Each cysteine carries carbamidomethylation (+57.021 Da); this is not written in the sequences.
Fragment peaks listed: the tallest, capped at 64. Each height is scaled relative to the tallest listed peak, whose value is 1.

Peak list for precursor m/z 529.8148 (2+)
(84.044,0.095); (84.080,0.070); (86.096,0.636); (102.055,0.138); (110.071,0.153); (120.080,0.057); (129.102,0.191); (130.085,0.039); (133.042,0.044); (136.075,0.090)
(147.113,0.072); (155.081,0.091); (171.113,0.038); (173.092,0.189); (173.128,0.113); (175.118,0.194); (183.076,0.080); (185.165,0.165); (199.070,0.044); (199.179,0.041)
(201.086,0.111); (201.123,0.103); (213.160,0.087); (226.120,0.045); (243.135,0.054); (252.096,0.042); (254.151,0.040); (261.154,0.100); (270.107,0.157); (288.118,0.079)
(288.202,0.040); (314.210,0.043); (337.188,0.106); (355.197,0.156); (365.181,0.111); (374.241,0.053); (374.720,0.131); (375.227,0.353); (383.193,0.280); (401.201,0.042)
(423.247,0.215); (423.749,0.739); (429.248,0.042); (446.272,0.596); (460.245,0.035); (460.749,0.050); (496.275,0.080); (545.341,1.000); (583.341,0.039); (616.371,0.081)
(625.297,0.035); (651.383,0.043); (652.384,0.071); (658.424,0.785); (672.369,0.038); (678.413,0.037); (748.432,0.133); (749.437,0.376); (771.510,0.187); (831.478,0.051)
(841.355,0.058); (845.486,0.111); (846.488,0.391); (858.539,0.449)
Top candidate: EASLLVASIR
Confidence in the match: near certain, 99%
Mods: none | Formula: C46H83N13O15 | Calculated mass: 1057.6132 Da | Precursor error: +1.8 ppm | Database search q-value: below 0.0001 | Source protein: PLU-1 family protein (TGME49_253750, S8F7G4) | Observed mass: 1057.615 Da | Order not fixed by the main ion series: E1-A2, A7-S8
Assigned peaks: 545.34: y(5), 658.42: y(6), 86.10: imm(L/I), 446.27: y(4), 858.54: y(8), 383.19: b(4)-H2O, 175.12: y(1), 173.09: a(2), 771.51: y(7), 185.17: int. LV-CO, 270.11: b(3)-H2O, 102.06: a(1), 173.13: int. SL-CO, 201.09: b(2), 201.12: int. SL, 84.04: imm(E-H2O), 213.16: int. LV, 496.28: b(5)-H2O, 183.08: b(2)-H2O, 288.12: b(3), 429.25: y(4)-NH3, 401.20: b(4), 288.20: y(2), 171.11: int. VA

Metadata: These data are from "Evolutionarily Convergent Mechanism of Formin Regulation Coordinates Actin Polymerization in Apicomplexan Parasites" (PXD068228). Species sampled: Toxoplasma gondii ME49. Conditions of this sample: strain: ME49; extract: in-gel tryptic digest. Proteolytic enzyme: trypsin. The instrument used was Orbitrap Eclipse.